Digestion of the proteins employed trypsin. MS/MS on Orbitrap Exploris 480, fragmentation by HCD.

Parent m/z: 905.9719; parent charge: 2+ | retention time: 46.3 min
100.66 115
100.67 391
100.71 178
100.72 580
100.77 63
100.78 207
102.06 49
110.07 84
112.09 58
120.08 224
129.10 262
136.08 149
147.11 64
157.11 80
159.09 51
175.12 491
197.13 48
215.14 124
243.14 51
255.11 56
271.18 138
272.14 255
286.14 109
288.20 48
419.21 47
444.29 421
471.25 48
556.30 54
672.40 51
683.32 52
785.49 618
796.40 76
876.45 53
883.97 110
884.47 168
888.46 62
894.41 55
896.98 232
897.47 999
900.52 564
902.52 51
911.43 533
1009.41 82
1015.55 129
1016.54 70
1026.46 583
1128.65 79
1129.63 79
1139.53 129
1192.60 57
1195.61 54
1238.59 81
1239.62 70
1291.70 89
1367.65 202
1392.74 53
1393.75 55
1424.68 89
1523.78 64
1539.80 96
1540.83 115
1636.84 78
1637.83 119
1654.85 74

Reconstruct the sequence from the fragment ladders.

A precursor at m/z 905.9719 with charge 2+ means a neutral mass of 1809.929 Da.

y series, read from the C-terminus, starting from water plus a proton (19.018):
y1 175.12: +156.10 = R
y2 288.20: +113.08 = L/I
y ion 444.29: +156.09 = a gap that may be R, or G + V (this step gives no order)
y ion 672.40: +228.11 = a gap that may be D + L/I, or E + V, or M + P (this step gives no order)
y ion 785.49: +113.09 = L/I
y ion 900.52: +115.03 = D
y ion 1015.55: +115.03 = D
y ion 1128.65: +113.10 = L/I
y ion 1291.70: +163.05 = Y
y ion 1392.74: +101.04 = T
y ion 1539.80: +147.06 = F
Taking the last y ion from MH+ leaves 271.14 = a gap that may be D + R (this step gives no order)

b ions, from the N-terminus, starting at a proton (1.007):
b2 272.14: +271.13 = a gap that may be D + R (this step gives no order)
b3 419.21: +147.07 = F
b5 683.32: +264.11 = a gap that may be T + Y (this step gives no order)
b6 796.40: +113.08 = L/I
b7 911.43: +115.03 = D
b8 1026.46: +115.03 = D
b9 1139.53: +113.07 = L/I
b10 1238.59: +99.06 = V
b11 1367.65: +129.06 = E
b12 1424.68: +57.03 = G
b14 1636.84: +212.16 = a gap that may be L/I + V (this step gives no order)
Subtract the last b ion from the whole peptide (MH+, less water): 156.09 = R

The complement of y 288.20 lies 99.06 from b 1424.68: V

So far the sequence reads [271.13]FTYLDDLVEGVLR, with masses in place of the unread parts. Any L could be I.

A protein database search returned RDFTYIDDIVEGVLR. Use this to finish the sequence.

Gap 271.13 -> RD (271.128)
Calculated mass 1809.926 Da; observed 1809.929 Da.

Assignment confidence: 99%
Ions assigned: 897.47 precursor-17^2, 785.49 y7, 1026.46 b8, 900.52 y8, 911.43 b7, 175.12 y1, 444.29 y4, 272.14 b2, 896.98 precursor-18^2, 120.08 immonium F, 1367.65 b11, 136.08 immonium Y, 271.18 y2-17, 1015.55 y9, 1139.53 b9, 1637.83 y14-17, 286.14 int(VEG), 1539.80 y13, 1424.68 b12, 1291.70 y11, 1009.41 b8-17, 1238.59 b10, 157.11 y1-18, 1128.65 y10, 1636.84 b14, 796.40 b6, 1654.85 y14, 112.09 immonium R-17, 255.11 b2-17, 894.41 b7-17, 1393.75 y12+i, 556.30 y5-17, 1392.74 y12, 683.32 b5, 672.40 y6, 102.06 immonium E, 288.20 y2, 419.21 b3